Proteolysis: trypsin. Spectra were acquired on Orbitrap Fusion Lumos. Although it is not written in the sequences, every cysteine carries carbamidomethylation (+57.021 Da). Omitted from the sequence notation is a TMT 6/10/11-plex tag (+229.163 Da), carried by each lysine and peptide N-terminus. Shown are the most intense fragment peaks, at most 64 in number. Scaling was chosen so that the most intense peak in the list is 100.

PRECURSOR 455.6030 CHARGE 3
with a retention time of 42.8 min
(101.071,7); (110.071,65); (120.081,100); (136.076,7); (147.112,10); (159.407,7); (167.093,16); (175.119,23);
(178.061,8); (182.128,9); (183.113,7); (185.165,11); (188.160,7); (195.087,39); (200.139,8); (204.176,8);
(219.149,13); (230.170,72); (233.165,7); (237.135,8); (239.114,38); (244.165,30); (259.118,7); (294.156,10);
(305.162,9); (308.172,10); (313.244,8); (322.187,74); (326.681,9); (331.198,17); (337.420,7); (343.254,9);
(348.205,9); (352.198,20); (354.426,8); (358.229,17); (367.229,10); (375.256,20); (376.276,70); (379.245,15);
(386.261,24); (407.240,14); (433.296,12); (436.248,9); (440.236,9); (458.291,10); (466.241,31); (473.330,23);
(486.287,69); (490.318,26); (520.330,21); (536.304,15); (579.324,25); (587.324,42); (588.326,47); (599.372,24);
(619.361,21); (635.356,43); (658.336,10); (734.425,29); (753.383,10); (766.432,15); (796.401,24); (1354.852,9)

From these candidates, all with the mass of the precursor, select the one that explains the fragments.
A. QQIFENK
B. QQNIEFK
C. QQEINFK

Answer: A
The matched b and y ions number 7 for A, 3 for B and 3 for C.

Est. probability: 0.99
Peak identities:
- imm(F), 120.081
- intact tag, 230.170
- y1, 376.276
- b2, 486.287
- y2, 490.318
- b3, 599.372
- y3, 619.361
- b1, 358.229
- y4, 766.432
- a2, 458.291
- imm(Q), 101.071